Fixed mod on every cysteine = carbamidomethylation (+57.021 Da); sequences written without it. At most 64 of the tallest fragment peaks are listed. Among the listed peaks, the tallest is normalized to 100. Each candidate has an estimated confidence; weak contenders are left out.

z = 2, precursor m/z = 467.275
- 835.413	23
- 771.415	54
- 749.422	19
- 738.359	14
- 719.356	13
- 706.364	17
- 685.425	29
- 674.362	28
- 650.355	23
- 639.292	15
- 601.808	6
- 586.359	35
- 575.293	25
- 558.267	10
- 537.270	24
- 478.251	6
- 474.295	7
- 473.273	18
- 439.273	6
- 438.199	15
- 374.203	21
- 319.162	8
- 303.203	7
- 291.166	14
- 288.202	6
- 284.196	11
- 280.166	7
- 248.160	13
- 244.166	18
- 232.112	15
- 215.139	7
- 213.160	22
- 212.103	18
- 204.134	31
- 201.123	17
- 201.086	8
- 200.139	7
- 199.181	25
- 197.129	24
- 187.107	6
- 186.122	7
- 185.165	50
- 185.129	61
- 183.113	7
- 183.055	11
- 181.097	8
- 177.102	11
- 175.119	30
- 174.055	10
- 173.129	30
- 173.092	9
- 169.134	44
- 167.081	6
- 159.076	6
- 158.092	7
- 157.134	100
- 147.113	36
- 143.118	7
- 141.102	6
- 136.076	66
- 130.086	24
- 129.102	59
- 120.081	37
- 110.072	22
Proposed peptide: ALVLVM(+15.99)GSK
Confidence: firm, 98%
Runners-up: none found
Mods: oxidation on M6
Elemental formula: C41H76N10O12S
Calculated mass: 932.5365 Da
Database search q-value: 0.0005
Observed mass: 932.535 Da
Peptide ends: one end was not made by the enzyme
Residues whose order the peaks leave open: A1-L2, G7-S8
Ions assigned:
- 835.413	23 ?
- 771.415	54 ?
- 749.422	19 y7
- 738.359	14 ?
- 719.356	13 ?
- 706.364	17 ?
- 685.425	29 y7-CH4SO
- 674.362	28 ?
- 650.355	23 y6
- 639.292	15 ?
- 601.808	6 ?
- 586.359	35 y6-CH4SO
- 575.293	25 ?
- 558.267	10 ?
- 537.270	24 y5
- 478.251	6 ?
- 474.295	7 ?
- 473.273	18 y5-CH4SO
- 439.273	6 ?
- 438.199	15 y4
- 374.203	21 y4-CH4SO
- 319.162	8 ?
- 303.203	7 ?
- 291.166	14 y3
- 288.202	6 ?
- 284.196	11 b3
- 280.166	7 ?
- 248.160	13 ?
- 244.166	18 ?
- 232.112	15 ?
- 215.139	7 ?
- 213.160	22 ?
- 212.103	18 ?
- 204.134	31 ?
- 201.123	17 ?
- 201.086	8 ?
- 200.139	7 ?
- 199.181	25 ?
- 197.129	24 ?
- 187.107	6 ?
- 186.122	7 ?
- 185.165	50 ?
- 185.129	61 b2
- 183.113	7 ?
- 183.055	11 ?
- 181.097	8 ?
- 177.102	11 ?
- 175.119	30 ?
- 174.055	10 ?
- 173.129	30 ?
- 173.092	9 ?
- 169.134	44 ?
- 167.081	6 ?
- 159.076	6 ?
- 158.092	7 ?
- 157.134	100 a2
- 147.113	36 y1
- 143.118	7 ?
- 141.102	6 ?
- 136.076	66 ?
- 130.086	24 y1-NH3
- 129.102	59 y1-H2O
- 120.081	37 ?
- 110.072	22 ?

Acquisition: Species listed for the study: Spodoptera frugiperda and Trichoplusia ni. Conditions of this sample: strain: Sf21; material: cells; extract: tryptic peptides, high pH reversed-phase prefractionated; method: MaxQuant Andromeda peak list, HCD FTMS. The protease used was trypsin. Charge deconvolution was applied to those fragments whose charge was readable.